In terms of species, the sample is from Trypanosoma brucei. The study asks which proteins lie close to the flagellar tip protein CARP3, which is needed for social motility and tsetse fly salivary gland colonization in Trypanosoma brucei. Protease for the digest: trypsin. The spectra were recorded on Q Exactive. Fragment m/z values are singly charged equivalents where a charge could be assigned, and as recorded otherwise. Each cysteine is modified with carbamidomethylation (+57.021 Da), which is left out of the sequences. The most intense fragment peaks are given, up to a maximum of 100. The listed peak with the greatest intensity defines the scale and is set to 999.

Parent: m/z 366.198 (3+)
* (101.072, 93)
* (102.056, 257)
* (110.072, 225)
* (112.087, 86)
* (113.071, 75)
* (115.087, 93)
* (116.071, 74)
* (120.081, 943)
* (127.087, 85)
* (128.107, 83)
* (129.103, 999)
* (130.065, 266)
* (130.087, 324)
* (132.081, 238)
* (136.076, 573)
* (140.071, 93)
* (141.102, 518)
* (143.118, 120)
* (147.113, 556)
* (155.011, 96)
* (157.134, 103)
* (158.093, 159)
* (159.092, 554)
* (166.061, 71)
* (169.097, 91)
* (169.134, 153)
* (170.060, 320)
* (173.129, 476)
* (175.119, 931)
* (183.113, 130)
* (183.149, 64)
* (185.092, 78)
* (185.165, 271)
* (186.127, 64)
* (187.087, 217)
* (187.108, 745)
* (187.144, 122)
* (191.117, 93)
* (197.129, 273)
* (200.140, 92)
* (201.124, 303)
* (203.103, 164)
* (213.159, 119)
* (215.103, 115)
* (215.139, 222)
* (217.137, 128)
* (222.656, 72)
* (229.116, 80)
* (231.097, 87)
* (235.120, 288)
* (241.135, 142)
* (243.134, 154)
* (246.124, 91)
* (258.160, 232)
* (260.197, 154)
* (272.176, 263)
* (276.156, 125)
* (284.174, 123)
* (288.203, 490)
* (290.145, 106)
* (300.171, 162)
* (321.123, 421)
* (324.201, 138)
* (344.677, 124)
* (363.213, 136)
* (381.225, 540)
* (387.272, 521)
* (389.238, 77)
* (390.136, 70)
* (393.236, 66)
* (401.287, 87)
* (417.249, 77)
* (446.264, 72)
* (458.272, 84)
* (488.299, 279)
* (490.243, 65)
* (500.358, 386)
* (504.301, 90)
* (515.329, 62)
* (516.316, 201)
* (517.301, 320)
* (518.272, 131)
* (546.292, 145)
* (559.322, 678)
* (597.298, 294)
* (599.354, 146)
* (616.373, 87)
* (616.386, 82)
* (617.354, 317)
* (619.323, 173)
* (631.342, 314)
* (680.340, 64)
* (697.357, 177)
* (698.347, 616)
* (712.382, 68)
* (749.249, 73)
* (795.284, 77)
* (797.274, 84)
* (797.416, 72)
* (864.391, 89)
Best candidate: LWVTSEPHK
Certainty: 99%
Lower-ranked matches: n/a
PTMs: none
Elemental formula: C51H77N13O14
Protein match: Dynein heavy chain, putative (Tb03.27F10.490, Q57WX6)
Position in protein: 4083-4091
Organism: Trypanosoma brucei
Measured neutral mass: 1095.572 Da
Ions assigned: 147.113 y1 +K | 284.174 y2 +H | 381.225 y3 +P | 191.117 y3^2 | 597.298 y5 +SE | 698.347 y6 +T | 797.416 y7 +V | 300.171 b2 +LW | 129.103 y1-H2O | 130.087 y1-NH3 | 363.213 y3-H2O | 290.145 y5-H2O^2 | 680.340 y6-H2O | 272.176 a2 | 102.056 imm. E | 110.072 imm. H | 159.092 imm. W